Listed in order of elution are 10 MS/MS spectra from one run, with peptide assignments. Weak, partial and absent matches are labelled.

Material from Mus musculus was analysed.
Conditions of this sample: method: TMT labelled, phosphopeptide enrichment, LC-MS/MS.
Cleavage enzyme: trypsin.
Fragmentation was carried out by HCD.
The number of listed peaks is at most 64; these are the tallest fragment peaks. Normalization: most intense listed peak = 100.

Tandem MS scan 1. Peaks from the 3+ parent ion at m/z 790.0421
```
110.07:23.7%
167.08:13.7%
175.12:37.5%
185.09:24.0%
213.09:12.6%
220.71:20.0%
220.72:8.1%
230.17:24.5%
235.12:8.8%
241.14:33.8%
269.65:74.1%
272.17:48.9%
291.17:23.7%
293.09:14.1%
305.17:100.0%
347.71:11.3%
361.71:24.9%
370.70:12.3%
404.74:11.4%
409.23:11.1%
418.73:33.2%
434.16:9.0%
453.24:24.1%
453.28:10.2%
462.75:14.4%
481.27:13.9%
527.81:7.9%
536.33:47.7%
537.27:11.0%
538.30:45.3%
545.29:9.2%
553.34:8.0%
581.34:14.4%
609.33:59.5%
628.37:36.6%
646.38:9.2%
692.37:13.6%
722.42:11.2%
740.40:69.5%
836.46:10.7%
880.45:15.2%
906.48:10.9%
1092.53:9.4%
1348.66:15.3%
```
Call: [TMT6plex]-GGHGAINSPSAPDAS[Phospho]PPHHPR, probability 90% or [TMT6plex]-GGHGAINS[Phospho]PSAPDASPPHHPR, probability 5%
The doubt is over which residue is modified.
Calculated mass: 2367.1072 Da
Peaks accounted for for the leading candidate: y1+ (175.12), y2+ (272.17), y3+ (409.23), y6+ (740.40), y6++ (370.70), b3+ (481.27), b3++ (241.14), b4+ (538.30), b4++ (269.65), b5+ (609.33), b5++ (305.17), b6+ (722.42), b6++ (361.71), b7+ (836.46), b7++ (418.73), y8-H3PO4+ (880.45), y10-H3PO4+ (1092.53), b8-H2O++ (453.24), b10-H2O++ (545.29), a3+ (453.28), a5+ (581.34), internal SP-H2O (167.08), internal SP (185.09), internal PD (213.09), internal PH (235.12), imm H (110.07), intact tag (230.17)

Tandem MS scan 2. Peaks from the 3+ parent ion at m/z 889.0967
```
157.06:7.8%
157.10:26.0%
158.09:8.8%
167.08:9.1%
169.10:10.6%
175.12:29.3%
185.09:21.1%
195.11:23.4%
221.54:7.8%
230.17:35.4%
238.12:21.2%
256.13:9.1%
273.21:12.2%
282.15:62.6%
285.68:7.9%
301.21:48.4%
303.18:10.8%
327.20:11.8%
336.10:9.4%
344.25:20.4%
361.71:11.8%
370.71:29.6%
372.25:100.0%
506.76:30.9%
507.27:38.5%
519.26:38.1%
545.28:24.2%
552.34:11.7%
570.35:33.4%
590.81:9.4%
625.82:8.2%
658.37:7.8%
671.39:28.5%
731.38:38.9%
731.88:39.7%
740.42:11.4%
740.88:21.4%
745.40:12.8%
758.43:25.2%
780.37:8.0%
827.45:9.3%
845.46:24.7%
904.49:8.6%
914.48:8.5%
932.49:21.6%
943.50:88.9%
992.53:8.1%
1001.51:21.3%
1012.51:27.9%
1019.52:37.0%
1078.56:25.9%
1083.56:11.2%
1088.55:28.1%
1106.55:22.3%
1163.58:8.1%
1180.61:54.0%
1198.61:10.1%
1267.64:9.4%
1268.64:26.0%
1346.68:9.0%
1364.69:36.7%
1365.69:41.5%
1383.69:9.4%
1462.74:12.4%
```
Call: [TMT6plex]-AAPTTSSSSSPPSPAS[Phospho]PTSLNQGAR, probability 98%
Calculated mass: 2664.2595 Da
Peaks accounted for: y1+ (175.12), y3+ (303.18), y5+ (545.28), y6+ (658.37), y7+ (745.40), y9+ (943.50), y15++ (780.37), b1+ (301.21), b2+ (372.25), b4+ (570.35), b5+ (671.39), b6+ (758.43), b7+ (845.46), b8+ (932.49), b9+ (1019.52), b10+ (1106.55), y1-NH3+ (158.09), y10-H3PO4+ (1012.51), y10-H3PO4++ (506.76), y11-H3PO4+ (1083.56), y12-H3PO4+ (1180.61), y12-H3PO4++ (590.81), y13-H3PO4+ (1267.64), y14-H3PO4+ (1364.69), y15-H3PO4++ (731.38), b4-H2O+ (552.34), b6-H2O+ (740.42), b7-H2O+ (827.45), b8-H2O+ (914.48), b9-H2O+ (1001.51), b10-H2O+ (1088.55), a1+ (273.21), a2+ (344.25), a8+ (904.49), a10+ (1078.56), internal SP-CO (157.10), internal SP-H2O (167.08), internal AP (169.10), internal SP (185.09), internal PP (195.11), internal SPA-H2O (238.12), internal SPA (256.13), internal SPP (282.15), internal PAS[Phospho] (336.10), intact tag (230.17), y10-H3PO4++ isotope (507.27), y15-H3PO4++ isotope (731.88), y14-H3PO4+ isotope (1365.69)

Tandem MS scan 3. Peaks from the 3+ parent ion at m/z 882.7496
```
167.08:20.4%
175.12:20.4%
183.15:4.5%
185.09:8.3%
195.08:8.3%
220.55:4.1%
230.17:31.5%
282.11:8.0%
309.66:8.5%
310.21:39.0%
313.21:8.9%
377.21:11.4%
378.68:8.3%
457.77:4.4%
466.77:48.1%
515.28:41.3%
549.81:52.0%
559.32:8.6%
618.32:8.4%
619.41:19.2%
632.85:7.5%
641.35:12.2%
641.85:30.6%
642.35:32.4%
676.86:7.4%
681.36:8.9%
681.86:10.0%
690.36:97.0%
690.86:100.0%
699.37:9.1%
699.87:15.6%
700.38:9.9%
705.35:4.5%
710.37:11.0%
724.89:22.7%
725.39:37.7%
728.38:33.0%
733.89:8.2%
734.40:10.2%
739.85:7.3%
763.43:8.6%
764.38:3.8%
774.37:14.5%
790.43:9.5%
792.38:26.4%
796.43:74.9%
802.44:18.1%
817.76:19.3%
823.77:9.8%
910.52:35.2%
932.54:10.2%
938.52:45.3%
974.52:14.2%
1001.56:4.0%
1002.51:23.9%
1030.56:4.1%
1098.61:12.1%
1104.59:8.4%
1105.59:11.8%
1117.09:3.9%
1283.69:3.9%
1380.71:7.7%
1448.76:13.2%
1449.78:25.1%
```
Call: [TMT6plex]-M[Oxidation]GPSSSPIPS[Phospho]PSPS[Phospho]PTDSK[TMT6plex]R, probability 60% or [TMT6plex]-M[Oxidation]GPSSSPIPS[Phospho]PS[Phospho]PSPTDSK[TMT6plex]R, probability 25% or [TMT6plex]-M[Oxidation]GPSSSPIPSPS[Phospho]PS[Phospho]PTDSK[TMT6plex]R, probability 10%
The doubt is over which residue is modified.
Peaks accounted for for the leading candidate: y1+ (175.12), y3+ (619.41), y3++ (310.21), y6+ (932.54), y6++ (466.77), b1+ (377.21), b4+ (618.32), b5+ (705.35), b6+ (792.38), b8+ (1002.51), y6-H2O++ (457.77), y7-H3PO4+ (1001.56), y8-H3PO4+ (1098.61), y8-H3PO4++ (549.81), y10-H3PO4++ (641.85), b5-CH4SO+ (641.35), b6-CH4SO+ (728.38), b6-H2O+ (774.37), b8-CH4SO+ (938.52), a8+ (974.52), intact tag (230.17), y10-H3PO4++ isotope (642.35)

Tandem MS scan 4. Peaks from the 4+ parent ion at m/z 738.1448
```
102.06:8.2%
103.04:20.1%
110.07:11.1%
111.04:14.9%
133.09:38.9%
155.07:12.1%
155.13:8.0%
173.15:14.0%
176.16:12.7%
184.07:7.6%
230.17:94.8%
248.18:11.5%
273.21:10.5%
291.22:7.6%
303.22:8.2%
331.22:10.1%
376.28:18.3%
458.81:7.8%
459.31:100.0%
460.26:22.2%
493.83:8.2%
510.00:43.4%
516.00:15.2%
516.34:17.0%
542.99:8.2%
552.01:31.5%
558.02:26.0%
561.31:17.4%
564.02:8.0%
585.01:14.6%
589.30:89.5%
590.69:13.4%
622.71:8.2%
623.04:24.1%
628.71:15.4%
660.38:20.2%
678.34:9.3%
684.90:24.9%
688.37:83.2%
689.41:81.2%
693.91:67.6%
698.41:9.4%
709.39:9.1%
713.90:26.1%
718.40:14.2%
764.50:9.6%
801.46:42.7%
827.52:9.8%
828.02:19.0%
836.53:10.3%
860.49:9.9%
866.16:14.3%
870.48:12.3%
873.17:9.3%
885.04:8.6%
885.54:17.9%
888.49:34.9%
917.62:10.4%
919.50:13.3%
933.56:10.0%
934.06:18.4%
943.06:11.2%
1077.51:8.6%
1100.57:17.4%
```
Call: [TMT6plex]-TEEVLSPDGS[Phospho]PSK[TMT6plex]S[Phospho]PSK[TMT6plex]K[TMT6plex], probability 90%
Calculated mass: 2948.5320 Da
Peaks accounted for: y1+ (376.28), y4+ (917.62), y4++ (459.31), b1+ (331.22), b2+ (460.26), b3+ (589.30), b4+ (688.37), b5+ (801.46), b6+ (888.49), b8+ (1100.57), y5-H3PO4++ (493.83), y8-H3PO4++ (764.50), b6-H2O+ (870.48), a1+ (303.22), a3+ (561.31), a4+ (660.38), a6+ (860.49), imm E (102.06), intact tag (230.17)

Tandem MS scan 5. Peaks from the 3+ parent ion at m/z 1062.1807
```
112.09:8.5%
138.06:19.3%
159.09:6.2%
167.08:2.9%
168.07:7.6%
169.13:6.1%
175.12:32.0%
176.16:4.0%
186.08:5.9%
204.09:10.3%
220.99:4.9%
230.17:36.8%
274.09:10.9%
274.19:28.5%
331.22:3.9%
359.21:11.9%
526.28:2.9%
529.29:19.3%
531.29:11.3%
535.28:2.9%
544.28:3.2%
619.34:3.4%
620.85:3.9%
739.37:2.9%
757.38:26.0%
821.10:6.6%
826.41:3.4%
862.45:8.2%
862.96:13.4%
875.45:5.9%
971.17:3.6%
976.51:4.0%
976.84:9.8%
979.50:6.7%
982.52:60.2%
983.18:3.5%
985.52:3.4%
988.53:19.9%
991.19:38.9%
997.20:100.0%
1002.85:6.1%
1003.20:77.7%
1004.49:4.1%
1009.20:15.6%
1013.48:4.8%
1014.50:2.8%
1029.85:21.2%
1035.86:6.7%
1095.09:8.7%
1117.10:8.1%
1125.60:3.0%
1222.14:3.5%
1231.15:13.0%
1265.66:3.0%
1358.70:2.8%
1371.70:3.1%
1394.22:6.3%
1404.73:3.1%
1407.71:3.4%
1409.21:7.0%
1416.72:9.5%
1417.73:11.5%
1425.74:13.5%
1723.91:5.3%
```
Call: [TMT6plex]-ETS[Phospho]PTRGEPVPAWEGK[TMT6plex]S[Phospho]PEQEVR, probability 65% or [TMT6plex]-ET[Phospho]SPTRGEPVPAWEGK[TMT6plex]S[Phospho]PEQEVR, probability 15% or [TMT6plex]-ETSPT[Phospho]RGEPVPAWEGK[TMT6plex]S[Phospho]PEQEVR, probability 5%
The doubt is over which residue is modified.
Peaks accounted for for the leading candidate: y1+ (175.12), y2+ (274.19), y4+ (531.29), y6+ (757.38), b1+ (359.21), y6-H2O+ (739.37), y7-H3PO4+ (826.41), y9-H3PO4++ (620.85), y13-H3PO4+ (1723.91), y13-H3PO4++ (862.45), b3-H3PO4+ (529.29), b8-H3PO4++ (535.28), b10-H3PO4+ (1265.66), a1+ (331.22), imm R-NH3 (112.09), imm W (159.09), intact tag (230.17), y13-H3PO4++ isotope (862.96)

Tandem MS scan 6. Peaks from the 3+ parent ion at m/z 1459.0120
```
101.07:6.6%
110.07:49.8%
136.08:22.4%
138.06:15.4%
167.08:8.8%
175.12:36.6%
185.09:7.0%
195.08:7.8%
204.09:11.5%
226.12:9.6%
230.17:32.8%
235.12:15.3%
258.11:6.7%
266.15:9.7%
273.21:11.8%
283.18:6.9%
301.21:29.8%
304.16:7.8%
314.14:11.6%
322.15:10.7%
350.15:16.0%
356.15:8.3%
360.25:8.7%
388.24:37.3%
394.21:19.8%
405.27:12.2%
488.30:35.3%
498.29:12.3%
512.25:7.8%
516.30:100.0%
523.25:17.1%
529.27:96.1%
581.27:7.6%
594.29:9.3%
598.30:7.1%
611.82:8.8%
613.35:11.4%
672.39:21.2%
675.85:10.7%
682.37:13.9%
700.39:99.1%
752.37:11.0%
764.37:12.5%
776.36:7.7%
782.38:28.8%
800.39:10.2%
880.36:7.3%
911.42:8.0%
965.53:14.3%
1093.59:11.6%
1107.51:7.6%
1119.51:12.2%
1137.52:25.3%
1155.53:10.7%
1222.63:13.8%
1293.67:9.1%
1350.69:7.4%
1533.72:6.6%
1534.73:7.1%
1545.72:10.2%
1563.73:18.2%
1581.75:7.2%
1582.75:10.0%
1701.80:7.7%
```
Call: [TMT6plex]-ASQPSPPAQEAGYSTLAQSYTPDHPSELPEEPSS[Phospho]PQER, probability 95%
Calculated mass: 4373.9804 Da
Peaks accounted for: y1+ (175.12), y2+ (304.16), y4+ (529.27), y7+ (880.36), b1+ (301.21), b2+ (388.24), b3+ (516.30), b4+ (613.35), b5+ (700.39), b8+ (965.53), b9+ (1093.59), b10+ (1222.63), b11+ (1293.67), b12+ (1350.69), y4-NH3+ (512.25), y5-H3PO4+ (598.30), y7-H3PO4+ (782.38), y8-H3PO4+ (911.42), y10-H3PO4+ (1137.52), y14-H3PO4+ (1563.73), b3-H2O+ (498.29), b5-H2O+ (682.37), a1+ (273.21), a2+ (360.25), a3+ (488.30), a5+ (672.39), internal PS-H2O (167.08), internal PS (185.09), internal QP (226.12), internal HP (235.12), internal QE (258.11), internal PPA (266.15), internal TPD (314.14), internal HPS (322.15), internal PDH (350.15), internal PEE (356.15), internal PPAQ (394.21), internal PPAQE (523.25), internal PPAQEA (594.29), imm Q (101.07), imm H (110.07), imm Y (136.08), intact tag (230.17)

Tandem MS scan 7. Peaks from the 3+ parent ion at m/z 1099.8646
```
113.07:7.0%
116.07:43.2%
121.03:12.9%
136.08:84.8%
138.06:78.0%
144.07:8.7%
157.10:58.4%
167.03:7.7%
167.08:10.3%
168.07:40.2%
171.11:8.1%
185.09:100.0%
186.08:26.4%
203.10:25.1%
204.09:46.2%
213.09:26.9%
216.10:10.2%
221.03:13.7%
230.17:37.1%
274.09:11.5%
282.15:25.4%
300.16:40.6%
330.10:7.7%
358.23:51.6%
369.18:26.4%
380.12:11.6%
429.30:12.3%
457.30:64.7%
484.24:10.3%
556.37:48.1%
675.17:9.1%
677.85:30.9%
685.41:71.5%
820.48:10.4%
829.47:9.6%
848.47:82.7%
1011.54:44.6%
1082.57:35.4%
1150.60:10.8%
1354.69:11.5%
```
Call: [TMT6plex]-QVVEYYASQGIS[Phospho]PGAPRPSTPAM[Oxidation]TPSPSP, probability 35% or [TMT6plex]-QVVEYYASQGISPGAPRPST[Phospho]PAM[Oxidation]TPSPSP, probability 20% or [TMT6plex]-QVVEYYASQGISPGAPRPSTPAM[Oxidation]T[Phospho]PSPSP, probability 20% or [TMT6plex]-QVVEYYASQGISPGAPRPS[Phospho]TPAM[Oxidation]TPSPSP, probability 10%
The doubt is over which residue is modified.
Peaks accounted for for the leading candidate: y1+ (116.07), y2+ (203.10), y3+ (300.16), y5+ (484.24), b1+ (358.23), b2+ (457.30), b3+ (556.37), b4+ (685.41), b5+ (848.47), b6+ (1011.54), b7+ (1082.57), b10+ (1354.69), y2-H2O+ (185.09), y3-H2O+ (282.15), y4-H2O+ (369.18), b20-H3PO4++ (1150.60), a2+ (429.30), a5+ (820.48), internal GI (171.11), internal SQ (216.10), imm Y (136.08), intact tag (230.17)

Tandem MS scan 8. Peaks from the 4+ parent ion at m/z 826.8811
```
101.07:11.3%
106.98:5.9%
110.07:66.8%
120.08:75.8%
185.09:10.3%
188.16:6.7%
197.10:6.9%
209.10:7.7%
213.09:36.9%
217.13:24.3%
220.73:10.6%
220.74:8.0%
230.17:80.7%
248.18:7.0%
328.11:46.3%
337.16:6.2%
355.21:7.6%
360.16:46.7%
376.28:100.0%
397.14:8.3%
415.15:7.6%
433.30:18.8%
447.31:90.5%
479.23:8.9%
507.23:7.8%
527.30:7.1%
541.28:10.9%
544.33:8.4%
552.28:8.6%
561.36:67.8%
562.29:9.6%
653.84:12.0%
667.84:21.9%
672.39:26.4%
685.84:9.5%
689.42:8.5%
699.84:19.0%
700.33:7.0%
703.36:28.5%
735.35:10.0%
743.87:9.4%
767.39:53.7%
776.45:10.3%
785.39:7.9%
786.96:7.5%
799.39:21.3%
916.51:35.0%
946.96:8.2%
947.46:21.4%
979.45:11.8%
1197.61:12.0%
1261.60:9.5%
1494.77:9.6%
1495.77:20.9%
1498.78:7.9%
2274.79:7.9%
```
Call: [TMT6plex]-M[Oxidation]GQAGS[Phospho]TISNSHAQPFDFPDDSQNAK[TMT6plex], probability 55% or [TMT6plex]-M[Oxidation]GQAGST[Phospho]ISNSHAQPFDFPDDSQNAK[TMT6plex], probability 20% or [TMT6plex]-M[Oxidation]GQAGSTIS[Phospho]NSHAQPFDFPDDSQNAK[TMT6plex], probability 10% or [TMT6plex]-M[Oxidation]GQAGSTISNS[Phospho]HAQPFDFPDDSQNAK[TMT6plex], probability 5%
The doubt is over which residue is modified.
Peaks accounted for for the leading candidate: y1+ (376.28), y2+ (447.31), y3+ (561.36), y4+ (689.42), y5+ (776.45), y8++ (552.28), b3+ (562.29), y3-NH3+ (544.33), y4-NH3+ (672.39), b11-H3PO4+ (1261.60), b12-H3PO4++ (699.84), b13-H3PO4++ (735.35), b14-H3PO4++ (799.39), internal PD-CO (185.09), internal HA (209.10), internal PD (213.09), internal PDD (328.11), internal HAQ (337.16), internal PFD (360.16), internal PDDS (415.15), internal PFDF (507.23), imm Q (101.07), imm H (110.07), imm F (120.08), intact tag (230.17)

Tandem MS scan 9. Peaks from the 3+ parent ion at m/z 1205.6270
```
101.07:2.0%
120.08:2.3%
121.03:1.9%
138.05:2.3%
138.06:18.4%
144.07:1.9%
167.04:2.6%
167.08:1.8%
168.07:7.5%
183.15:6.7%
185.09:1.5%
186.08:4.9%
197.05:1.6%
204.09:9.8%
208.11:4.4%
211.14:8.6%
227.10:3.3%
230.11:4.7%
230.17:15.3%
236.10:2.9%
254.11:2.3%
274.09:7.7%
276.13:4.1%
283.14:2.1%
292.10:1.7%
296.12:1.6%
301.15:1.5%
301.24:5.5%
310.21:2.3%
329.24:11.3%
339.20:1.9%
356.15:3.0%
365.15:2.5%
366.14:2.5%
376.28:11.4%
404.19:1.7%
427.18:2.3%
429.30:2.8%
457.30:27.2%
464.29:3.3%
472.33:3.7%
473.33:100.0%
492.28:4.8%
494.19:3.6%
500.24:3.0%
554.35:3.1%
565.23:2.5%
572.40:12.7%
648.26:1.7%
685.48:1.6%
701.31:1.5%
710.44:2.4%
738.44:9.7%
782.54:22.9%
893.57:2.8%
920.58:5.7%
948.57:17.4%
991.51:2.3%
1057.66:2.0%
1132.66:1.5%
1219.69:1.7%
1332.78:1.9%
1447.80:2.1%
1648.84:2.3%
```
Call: [TMT6plex]-VQPPSPLPSSIDSNSS[Phospho]PEEATQFQPIVPK[TMT6plex], probability 55% or [TMT6plex]-VQPPSPLPSSIDSNSSPEEAT[Phospho]QFQPIVPK[TMT6plex], probability 15% or [TMT6plex]-VQPPSPLPSSIDS[Phospho]NSSPEEATQFQPIVPK[TMT6plex], probability 15% or [TMT6plex]-VQPPSPLPSSIDSNS[Phospho]SPEEATQFQPIVPK[TMT6plex], probability 15%
The doubt is over which residue is modified.
Peaks accounted for for the leading candidate: y1+ (376.28), y2+ (473.33), y3+ (572.40), y4+ (685.48), y5+ (782.54), y7+ (1057.66), b1+ (329.24), b2+ (457.30), b3+ (554.35), b5+ (738.44), b7+ (948.57), b9+ (1132.66), b10+ (1219.69), b11+ (1332.78), b12+ (1447.80), y6-NH3+ (893.57), a1+ (301.24), a2+ (429.30), a5+ (710.44), a7+ (920.58), internal PS-H2O (167.08), internal PL-CO (183.15), internal PS (185.09), internal PL (211.14), internal PE (227.10), internal TQ (230.11), internal QF (276.13), internal ATQ-H2O (283.14), internal ATQ (301.15), internal PIV (310.21), internal QPI (339.20), internal PEE (356.15), internal QFQ (404.19), internal PEEA (427.18), internal PPSPL (492.28), internal PSSID (500.24), imm F (120.08), intact tag (230.17)

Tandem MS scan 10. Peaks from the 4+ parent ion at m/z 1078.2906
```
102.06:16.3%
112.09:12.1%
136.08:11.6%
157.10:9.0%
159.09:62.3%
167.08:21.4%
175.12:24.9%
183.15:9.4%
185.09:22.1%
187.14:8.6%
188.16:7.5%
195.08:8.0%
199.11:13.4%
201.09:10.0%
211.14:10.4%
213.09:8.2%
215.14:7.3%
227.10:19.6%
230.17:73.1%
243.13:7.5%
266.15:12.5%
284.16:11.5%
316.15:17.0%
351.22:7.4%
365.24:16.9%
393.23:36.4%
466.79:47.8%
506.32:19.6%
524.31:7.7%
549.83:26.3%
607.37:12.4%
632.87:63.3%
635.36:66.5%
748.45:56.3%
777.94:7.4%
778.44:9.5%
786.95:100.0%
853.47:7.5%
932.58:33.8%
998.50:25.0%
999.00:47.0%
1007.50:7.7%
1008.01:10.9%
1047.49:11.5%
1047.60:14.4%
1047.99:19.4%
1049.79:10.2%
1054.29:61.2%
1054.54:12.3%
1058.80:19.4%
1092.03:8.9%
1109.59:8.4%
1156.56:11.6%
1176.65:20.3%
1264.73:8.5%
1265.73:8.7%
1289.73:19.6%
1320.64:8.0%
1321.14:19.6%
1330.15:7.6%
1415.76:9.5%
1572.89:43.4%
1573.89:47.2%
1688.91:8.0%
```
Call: [TMT6plex]-YLELPPRPS[Phospho]PESSESDWETLDPSVLEDASLK[TMT6plex]ER, probability 90%
Calculated mass: 4309.1085 Da
Peaks accounted for: y1+ (175.12), y6+ (932.58), y6++ (466.79), y7+ (1047.60), y7++ (524.31), y8+ (1176.65), y9+ (1289.73), y12+ (1572.89), y12++ (786.95), b1+ (393.23), b2+ (506.32), b3+ (635.36), b4+ (748.45), b7++ (549.83), b16++ (1047.49), y12-H2O++ (777.94), b9-H3PO4+ (1264.73), b9-H3PO4++ (632.87), b16-H3PO4++ (998.50), b21-H3PO4++ (1320.64), a1+ (365.24), a3+ (607.37), internal PS-CO (157.10), internal PS-H2O (167.08), internal LP-CO (183.15), internal PS (185.09), internal TL-CO (187.14), internal PE-CO (199.11), internal LP (211.14), internal DP (213.09), internal TL (215.14), internal PE (227.10), internal LE (243.13), internal PSV-H2O (266.15), internal PSV (284.16), internal PPR (351.22), imm E (102.06), imm R-NH3 (112.09), imm Y (136.08), imm W (159.09), intact tag (230.17), y12-H2O++ isotope (778.44), b16-H3PO4++ isotope (999.00), b16++ isotope (1047.99), b9-H3PO4+ isotope (1265.73), b21-H3PO4++ isotope (1321.14), y12+ isotope (1573.89)